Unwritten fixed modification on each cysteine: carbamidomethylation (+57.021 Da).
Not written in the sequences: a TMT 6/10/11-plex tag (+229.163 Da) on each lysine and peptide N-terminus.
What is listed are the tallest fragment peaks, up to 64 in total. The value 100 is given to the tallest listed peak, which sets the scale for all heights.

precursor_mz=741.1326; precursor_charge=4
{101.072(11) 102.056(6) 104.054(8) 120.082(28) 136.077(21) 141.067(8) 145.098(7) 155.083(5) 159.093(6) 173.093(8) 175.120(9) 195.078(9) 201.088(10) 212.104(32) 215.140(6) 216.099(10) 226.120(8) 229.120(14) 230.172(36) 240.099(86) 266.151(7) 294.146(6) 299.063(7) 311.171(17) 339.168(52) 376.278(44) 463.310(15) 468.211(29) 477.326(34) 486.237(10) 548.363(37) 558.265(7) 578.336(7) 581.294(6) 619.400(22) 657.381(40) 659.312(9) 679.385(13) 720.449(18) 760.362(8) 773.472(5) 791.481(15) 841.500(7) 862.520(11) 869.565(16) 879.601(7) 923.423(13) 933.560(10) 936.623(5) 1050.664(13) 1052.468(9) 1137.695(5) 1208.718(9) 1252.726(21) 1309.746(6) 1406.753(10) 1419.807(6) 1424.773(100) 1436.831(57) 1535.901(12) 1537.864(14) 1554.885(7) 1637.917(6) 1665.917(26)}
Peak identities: y1 = 175.120 | y6 = 558.265 | y7 = 659.312 | y8 = 760.362 | y9 = 923.423 | y10 = 1052.468 | b6 = 879.601 | b7 = 936.623 | b8 = 1050.664 | b9 = 1137.695 | b10 = 1252.726 | b11 = 1309.746 | b12 = 1424.773 | b13 = 1537.864 | b14 = 1665.917 | b12-H2O = 1406.753 | a14 = 1637.917 | int(TGG) = 216.099 | imm. Q = 101.072 | imm. E = 102.056 | imm. M = 104.054 | imm. Y = 136.077 | cleaved tag = 230.172
Shortlist:
* RPILAVGNSDGDLQMLEYTTGGDGPR, near certain, 99%
Mods: only the fixed ones
Chemical formula: C123[13C]4H206N35[15N]O43S
Error: +5.0 ppm
Share of listed intensity explained: 32%
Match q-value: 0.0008
Protein's organism: Cupriavidus necator
Neutral mass: 2960.501 Da

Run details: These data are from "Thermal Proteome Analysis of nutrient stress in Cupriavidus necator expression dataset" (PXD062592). Sample organism: Cupriavidus necator H16. Sample conditions: strain: H16; material: cells. Protein cleavage by trypsin. Instrument = Q Exactive. Charge deconvolution was applied to those fragments whose charge was readable.